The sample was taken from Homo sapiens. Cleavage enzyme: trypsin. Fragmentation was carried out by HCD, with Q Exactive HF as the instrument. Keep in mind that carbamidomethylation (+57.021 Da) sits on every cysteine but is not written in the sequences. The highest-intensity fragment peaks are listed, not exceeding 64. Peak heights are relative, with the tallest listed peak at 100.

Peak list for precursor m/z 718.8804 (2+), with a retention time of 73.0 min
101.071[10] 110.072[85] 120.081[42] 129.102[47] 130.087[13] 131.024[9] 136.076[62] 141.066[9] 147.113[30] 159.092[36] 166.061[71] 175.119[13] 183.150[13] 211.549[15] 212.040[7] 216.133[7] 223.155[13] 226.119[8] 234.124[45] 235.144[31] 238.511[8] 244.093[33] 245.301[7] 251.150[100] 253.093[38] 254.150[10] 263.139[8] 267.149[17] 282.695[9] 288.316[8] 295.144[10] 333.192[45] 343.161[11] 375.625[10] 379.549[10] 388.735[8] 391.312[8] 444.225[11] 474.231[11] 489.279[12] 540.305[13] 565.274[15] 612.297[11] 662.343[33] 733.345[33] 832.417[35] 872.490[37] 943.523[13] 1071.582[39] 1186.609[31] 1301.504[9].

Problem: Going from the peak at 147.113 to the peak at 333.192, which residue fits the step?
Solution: For a gap of 186.079, the match is tryptophan (W), with residue mass 186.079.

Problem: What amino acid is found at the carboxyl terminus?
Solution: Lysine, i.e. K.

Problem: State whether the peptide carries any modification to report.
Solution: None.

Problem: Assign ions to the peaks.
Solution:
y1 +K: 147.113
y2 +W: 333.192
y7: 872.490
y8 +A: 943.523
y10 +GA: 1071.582
y11 +D: 1186.609
b2 +IH: 251.150
b6: 565.274
y1-H2O: 129.102
y1-NH3: 130.087
y3-H2O: 444.225
a2: 223.155
DGA internal: 244.093
HD internal: 253.093
PISLE internal: 540.305
H immonium: 110.072
W immonium: 159.092

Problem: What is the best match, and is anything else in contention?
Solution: IHDGAAPISLEWK
Estimated probability: 0.99

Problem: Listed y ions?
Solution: y1, y2, y7, y8, y10 and y11.

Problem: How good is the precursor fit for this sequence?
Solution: Error in ppm: +0.2 (calculated m/z 718.8803).